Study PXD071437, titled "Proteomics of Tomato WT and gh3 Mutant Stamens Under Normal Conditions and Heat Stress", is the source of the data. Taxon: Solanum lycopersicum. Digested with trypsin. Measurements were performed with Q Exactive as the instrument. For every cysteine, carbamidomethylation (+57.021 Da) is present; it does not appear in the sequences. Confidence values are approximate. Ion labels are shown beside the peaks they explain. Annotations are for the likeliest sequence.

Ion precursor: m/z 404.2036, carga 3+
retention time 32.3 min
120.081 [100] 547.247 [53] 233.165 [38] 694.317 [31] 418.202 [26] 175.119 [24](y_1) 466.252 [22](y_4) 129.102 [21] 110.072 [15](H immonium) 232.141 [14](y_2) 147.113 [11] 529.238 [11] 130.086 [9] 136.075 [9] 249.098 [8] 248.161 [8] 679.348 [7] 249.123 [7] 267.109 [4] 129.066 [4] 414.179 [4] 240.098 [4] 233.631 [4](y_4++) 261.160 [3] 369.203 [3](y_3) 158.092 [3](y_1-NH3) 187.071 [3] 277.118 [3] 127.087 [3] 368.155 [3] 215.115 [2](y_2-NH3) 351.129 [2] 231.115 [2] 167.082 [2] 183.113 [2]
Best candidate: KVIDECPHGR
Certainty: 90%
Alternatives: -
Monoisotopic mass: 1209.5924 Da
Mass error: -2.9 ppm